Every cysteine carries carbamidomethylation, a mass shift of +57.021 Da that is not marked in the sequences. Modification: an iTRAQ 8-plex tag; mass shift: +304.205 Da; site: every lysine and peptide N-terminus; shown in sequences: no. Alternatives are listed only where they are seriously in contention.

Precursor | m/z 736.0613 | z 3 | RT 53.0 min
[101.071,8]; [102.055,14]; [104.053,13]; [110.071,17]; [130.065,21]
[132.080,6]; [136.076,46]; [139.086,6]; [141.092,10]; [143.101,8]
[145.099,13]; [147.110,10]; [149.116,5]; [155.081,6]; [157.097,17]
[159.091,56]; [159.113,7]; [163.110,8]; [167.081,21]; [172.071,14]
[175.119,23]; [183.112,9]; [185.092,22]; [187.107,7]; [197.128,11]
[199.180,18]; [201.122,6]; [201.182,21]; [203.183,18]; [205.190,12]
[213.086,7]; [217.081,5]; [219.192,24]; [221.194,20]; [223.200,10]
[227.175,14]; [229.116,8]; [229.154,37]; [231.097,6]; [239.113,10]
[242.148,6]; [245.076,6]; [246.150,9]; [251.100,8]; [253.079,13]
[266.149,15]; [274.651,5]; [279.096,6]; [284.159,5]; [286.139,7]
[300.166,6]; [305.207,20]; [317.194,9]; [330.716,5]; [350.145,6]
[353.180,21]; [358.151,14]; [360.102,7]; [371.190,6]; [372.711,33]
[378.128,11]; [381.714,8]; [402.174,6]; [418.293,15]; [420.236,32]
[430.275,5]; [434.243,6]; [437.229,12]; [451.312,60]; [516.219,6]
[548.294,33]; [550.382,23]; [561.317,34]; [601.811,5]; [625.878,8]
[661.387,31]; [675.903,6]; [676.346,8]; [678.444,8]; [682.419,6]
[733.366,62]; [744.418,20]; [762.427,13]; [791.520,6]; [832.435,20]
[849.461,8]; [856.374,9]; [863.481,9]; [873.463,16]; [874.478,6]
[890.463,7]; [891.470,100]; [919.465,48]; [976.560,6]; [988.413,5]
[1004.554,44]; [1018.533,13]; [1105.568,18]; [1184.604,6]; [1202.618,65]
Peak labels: 175.119 is y1 +R | 317.194 is y3 +AA | 430.275 is y4 +L | 561.317 is y5 +M | 676.346 is y6 +D | 733.366 is y7 +G | 832.435 is y8 +V | 919.465 is y9 +S | 1018.533 is y10 +V | 1105.568 is y11 +S | 1202.618 is y12 +P | 601.811 is y12++ | 420.236 is b1 +D | 548.294 is b2 +Q | 661.387 is b3 +L | 762.427 is b4 +T | 891.470 is b5 +E | 1004.554 is b6 +I | 300.166 is y3-NH3 | 1184.604 is y12-H2O | 744.418 is b4-H2O | 873.463 is b5-H2O | 863.481 is a5 | 976.560 is a6 | 266.149 is internal-PSV-H2O | 284.159 is internal-PSV | 371.190 is internal-PSVS | 101.071 is immonium Q | 102.055 is immonium E | 104.053 is immonium M
Putative peptide: DQLTEIPSVSVGDMLAAR [confident]
Mods: only the fixed ones | Elemental formula: C87[13C]7H160N25[15N]O32S | Precursor error: +0.1 ppm | Intensity explained: 43% | Backbone bonds with an ion: 16 of 17 | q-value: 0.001 | From protein: Protein FAM98A (C7M84_002985, A0A423TPC9) | Protein positions: 254-271 | Precursor neutral mass: 2205.162 Da | Residues the ladder does not order: none

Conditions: Organism of origin: Penaeus vannamei. The enzyme used for digestion was trypsin. The instrument in this experiment was Q Exactive HF.